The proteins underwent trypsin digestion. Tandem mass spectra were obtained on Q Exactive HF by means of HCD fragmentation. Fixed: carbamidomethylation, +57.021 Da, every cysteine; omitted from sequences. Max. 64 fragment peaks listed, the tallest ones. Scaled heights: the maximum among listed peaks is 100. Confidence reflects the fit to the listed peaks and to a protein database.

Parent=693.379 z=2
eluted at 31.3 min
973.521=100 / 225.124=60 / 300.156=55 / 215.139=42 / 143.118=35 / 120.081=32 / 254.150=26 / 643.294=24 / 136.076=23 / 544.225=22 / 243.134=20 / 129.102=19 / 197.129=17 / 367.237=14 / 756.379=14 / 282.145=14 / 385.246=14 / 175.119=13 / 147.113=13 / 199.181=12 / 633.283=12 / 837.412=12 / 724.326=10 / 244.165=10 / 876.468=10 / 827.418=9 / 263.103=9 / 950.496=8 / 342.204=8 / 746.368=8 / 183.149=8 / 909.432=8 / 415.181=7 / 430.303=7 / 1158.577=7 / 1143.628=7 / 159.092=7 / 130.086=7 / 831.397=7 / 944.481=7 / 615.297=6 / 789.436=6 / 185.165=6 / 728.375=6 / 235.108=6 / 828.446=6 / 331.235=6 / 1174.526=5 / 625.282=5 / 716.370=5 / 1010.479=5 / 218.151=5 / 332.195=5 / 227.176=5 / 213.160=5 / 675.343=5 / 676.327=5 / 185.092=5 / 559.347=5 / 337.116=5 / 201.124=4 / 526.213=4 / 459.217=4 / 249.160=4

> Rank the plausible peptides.
ELGIPSTEEVLAK
Conf.: 99%

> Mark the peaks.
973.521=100 y9 / 225.124=60 b2-H2O / 300.156=55 b3 / 215.139=42 a2 / 143.118=35 ? / 120.081=32 ? / 254.150=26 ? / 643.294=24 internal-PSTEEV / 136.076=23 ? / 544.225=22 internal-PSTEE / 243.134=20 b2 / 129.102=19 y1-H2O / 197.129=17 ? / 367.237=14 ? / 756.379=14 ? / 282.145=14 b3-H2O / 385.246=14 ? / 175.119=13 ? / 147.113=13 y1 / 199.181=12 ? / 633.283=12 ? / 837.412=12 ? / 724.326=10 ? / 244.165=10 ? / 876.468=10 y8 / 827.418=9 b8 / 263.103=9 ? / 950.496=8 ? / 342.204=8 internal-EVL / 746.368=8 ? / 183.149=8 ? / 909.432=8 ? / 415.181=7 internal-PSTE / 430.303=7 y4 / 1158.577=7 ? / 1143.628=7 y11 / 159.092=7 ? / 130.086=7 y1-NH3 / 831.397=7 ? / 944.481=7 ? / 615.297=6 ? / 789.436=6 y7 / 185.165=6 internal-VL-CO / 728.375=6 ? / 235.108=6 ? / 828.446=6 ? / 331.235=6 y3 / 1174.526=5 ? / 625.282=5 ? / 716.370=5 ? / 1010.479=5 ? / 218.151=5 y2 / 332.195=5 ? / 227.176=5 ? / 213.160=5 internal-VL / 675.343=5 ? / 676.327=5 ? / 185.092=5 internal-PS / 559.347=5 y5 / 337.116=5 ? / 201.124=4 y2-NH3 / 526.213=4 ? / 459.217=4 ? / 249.160=4 ?

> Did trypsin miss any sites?
None were missed.

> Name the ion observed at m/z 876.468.
m/z 876.468 is labelled y8, which refers to the last 8 residues (STEEVLAK), charge 1+.

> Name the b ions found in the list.
b2, b3 and b8.

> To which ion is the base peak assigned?
The peak at m/z 973.521 is y9: the last 9 residues (PSTEEVLAK), charge 1+.